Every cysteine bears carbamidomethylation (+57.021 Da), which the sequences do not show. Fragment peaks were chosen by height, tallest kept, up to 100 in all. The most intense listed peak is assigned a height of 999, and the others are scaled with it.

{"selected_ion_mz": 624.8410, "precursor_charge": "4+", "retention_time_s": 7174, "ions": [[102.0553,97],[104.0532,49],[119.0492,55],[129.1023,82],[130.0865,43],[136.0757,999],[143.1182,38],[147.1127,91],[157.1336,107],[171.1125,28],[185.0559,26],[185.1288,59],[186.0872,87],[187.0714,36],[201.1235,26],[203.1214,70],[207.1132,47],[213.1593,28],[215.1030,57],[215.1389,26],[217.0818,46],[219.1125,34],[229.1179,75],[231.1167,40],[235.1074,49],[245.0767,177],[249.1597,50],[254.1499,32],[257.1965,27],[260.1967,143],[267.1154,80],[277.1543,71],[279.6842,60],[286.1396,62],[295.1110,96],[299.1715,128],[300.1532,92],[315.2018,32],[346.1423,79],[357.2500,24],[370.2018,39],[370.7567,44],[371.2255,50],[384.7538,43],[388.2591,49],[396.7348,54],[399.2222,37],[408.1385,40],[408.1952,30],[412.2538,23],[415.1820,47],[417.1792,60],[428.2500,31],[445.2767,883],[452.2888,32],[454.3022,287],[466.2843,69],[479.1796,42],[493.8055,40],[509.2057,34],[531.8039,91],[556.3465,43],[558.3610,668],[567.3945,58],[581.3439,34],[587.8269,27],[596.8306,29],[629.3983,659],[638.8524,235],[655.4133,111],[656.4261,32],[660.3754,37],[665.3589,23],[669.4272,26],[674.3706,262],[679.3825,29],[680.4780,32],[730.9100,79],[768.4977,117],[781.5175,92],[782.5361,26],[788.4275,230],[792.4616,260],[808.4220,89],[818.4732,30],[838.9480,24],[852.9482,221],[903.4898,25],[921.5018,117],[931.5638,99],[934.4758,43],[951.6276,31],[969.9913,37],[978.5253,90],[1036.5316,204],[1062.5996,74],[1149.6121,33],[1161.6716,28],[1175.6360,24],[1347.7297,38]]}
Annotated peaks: y1 147.1127; y2 260.1967; y3 388.2591; y4 445.2767; y5 558.3610; y5++ 279.6842; y6 629.3983; y6++ 315.2018; y7 792.4616; y7++ 396.7348; y8 921.5018; y9 1036.5316; y10 1149.6121; b2 257.1965; b2++ 129.1023; b5 556.3465; b6 655.4133; b7 768.4977; b7++ 384.7538; b8 931.5638; b8++ 466.2843; b9 1062.5996; b9++ 531.8039; b10 1161.6716; b10++ 581.3439; b11++ 638.8524; b12 1347.7297; b12++ 674.3706; b13++ 730.9100; b14++ 788.4275; b15++ 852.9482; b16++ 934.4758; b17++ 969.9913; y1-NH3 130.0865; y3-NH3 371.2255; y4-NH3 428.2500; y8-H2O 903.4898; b12-H2O++ 665.3589; GI-CO internal 143.1182; AI-CO internal 157.1336; GI internal 171.1125; AI internal 185.1288; GQ internal 186.0872; DA internal 187.0714; EV-CO internal 201.1235; MV-CO internal 203.1214; YA-CO internal 207.1132; VL internal 213.1593; VD internal 215.1030; DE-CO internal 217.0818; EV internal 229.1179; MV internal 231.1167; YA internal 235.1074; DE internal 245.0767; LY-CO internal 249.1597; YM-CO internal 267.1154; LY internal 277.1543; VDA internal 286.1396; YM internal 295.1110; IGQ internal 299.1715; GIE internal 300.1532; MVD internal 346.1423; GIEV internal 399.2222; DEY internal 408.1385; LYM internal 408.1952; IGQL internal 412.2538; DAID internal 415.1820; MVDA internal 417.1792; DEYA internal 479.1796; YMVD internal 509.2057; imm E 102.0553; imm M 104.0532; imm Y 136.0757
Sequence: KKGIEVLYMVDAIDEYAIGQLK
Conf.: 99%
Alternatives: none
PTMs: none
Formula: C114H186N26O34S
Calculated mass: 2495.3345 Da
Mass error: +0.1 ppm
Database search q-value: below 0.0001
Probably co-isolated: HLLSLDELGITLIPPIK (3+, m/z 624.71): y3 357.2500; y4 454.3022; b6 679.3825; y7 781.5175; b7 808.4220; y9 951.6276; b9 978.5253

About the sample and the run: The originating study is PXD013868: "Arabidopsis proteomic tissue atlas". Sample origin: Arabidopsis thaliana. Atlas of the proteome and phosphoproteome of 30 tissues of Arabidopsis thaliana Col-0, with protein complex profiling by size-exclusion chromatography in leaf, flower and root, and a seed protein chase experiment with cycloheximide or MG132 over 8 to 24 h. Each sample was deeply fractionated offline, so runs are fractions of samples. Sample conditions: strain: Columbia-0; genotype: wild type. Proteins were proteolysed with trypsin. Note that the data were acquired on Q Exactive HF with HCD fragmentation.